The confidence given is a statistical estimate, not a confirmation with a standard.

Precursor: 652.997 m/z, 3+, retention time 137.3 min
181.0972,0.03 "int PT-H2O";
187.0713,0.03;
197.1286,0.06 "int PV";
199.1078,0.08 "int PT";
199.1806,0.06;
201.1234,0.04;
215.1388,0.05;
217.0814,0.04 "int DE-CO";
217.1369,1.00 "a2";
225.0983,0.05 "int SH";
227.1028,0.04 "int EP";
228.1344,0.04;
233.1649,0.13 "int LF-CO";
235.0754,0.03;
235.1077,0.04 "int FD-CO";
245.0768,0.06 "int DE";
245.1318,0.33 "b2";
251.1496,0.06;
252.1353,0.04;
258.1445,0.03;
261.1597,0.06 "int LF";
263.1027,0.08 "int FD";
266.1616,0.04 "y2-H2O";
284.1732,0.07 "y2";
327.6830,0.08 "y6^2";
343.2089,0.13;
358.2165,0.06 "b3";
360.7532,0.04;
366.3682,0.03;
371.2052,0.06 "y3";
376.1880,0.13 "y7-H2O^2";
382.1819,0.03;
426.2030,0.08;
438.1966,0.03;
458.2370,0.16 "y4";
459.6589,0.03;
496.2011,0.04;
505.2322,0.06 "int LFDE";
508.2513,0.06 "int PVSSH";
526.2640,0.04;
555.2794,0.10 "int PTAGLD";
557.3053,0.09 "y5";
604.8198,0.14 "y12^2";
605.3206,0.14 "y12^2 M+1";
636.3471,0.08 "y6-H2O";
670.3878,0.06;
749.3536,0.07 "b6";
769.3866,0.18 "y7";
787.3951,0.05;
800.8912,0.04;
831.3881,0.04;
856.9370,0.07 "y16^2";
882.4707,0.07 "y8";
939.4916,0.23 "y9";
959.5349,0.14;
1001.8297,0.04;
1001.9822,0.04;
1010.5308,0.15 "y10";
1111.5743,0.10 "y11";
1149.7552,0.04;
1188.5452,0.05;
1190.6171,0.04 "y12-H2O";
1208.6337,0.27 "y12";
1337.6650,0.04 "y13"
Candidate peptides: {"MILFDEPTAGLDPVSSHK": 0.99}
Modified residues: none
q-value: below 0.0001
Protein match: ABC transporter, ATP-binding protein (CT0326, Q8KFK0)
Residues: 158-175
Observed mass: 1955.969 Da
Order taken from the database: M1-I2, F4-D5, H17-K18

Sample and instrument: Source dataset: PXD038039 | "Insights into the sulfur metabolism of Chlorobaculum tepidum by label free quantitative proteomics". Sample source (organism): Chlorobaculum tepidum TLS. The proteins had been digested by trypsin. Dissociation method: HCD.